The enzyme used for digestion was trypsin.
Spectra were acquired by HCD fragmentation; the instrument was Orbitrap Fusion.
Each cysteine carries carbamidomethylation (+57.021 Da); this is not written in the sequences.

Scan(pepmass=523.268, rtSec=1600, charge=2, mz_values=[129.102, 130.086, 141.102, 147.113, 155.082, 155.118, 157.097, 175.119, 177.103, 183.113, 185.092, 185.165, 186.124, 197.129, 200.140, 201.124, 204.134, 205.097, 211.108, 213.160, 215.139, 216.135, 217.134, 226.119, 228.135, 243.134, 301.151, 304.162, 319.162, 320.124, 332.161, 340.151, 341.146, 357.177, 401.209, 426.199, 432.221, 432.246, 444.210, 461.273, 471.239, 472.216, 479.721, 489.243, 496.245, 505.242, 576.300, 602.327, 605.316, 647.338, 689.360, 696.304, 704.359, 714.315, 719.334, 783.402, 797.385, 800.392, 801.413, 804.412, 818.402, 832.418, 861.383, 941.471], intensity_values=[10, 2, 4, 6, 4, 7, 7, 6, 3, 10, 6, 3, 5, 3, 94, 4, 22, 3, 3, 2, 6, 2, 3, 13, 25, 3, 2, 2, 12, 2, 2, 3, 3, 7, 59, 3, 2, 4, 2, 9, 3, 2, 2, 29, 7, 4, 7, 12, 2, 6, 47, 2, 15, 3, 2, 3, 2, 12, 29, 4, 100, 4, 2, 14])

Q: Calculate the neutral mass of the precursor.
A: A neutral mass of 1044.521 Da follows from (m/z − 1.00728) × 2.

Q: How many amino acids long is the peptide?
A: It contains 9 residues.

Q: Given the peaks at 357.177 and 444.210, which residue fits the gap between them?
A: The match is serine (S): gap 87.033, residue mass 87.032.

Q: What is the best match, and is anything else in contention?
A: NIESLGQER - almost certain

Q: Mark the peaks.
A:
175.119 → y1
183.113 → int(SL-H2O)
200.140 → a2
201.124 → int(SL)
211.108 → b2-NH3
215.139 → int(IE-CO)
228.135 → b2
243.134 → int(IE)
304.162 → y2
340.151 → b3-NH3
357.177 → b3
426.199 → b4-H2O
432.221 → y3
444.210 → b4
472.216 → y4-NH3
489.243 → y4
602.327 → y5
689.360 → y6
800.392 → y7-H2O
818.402 → y7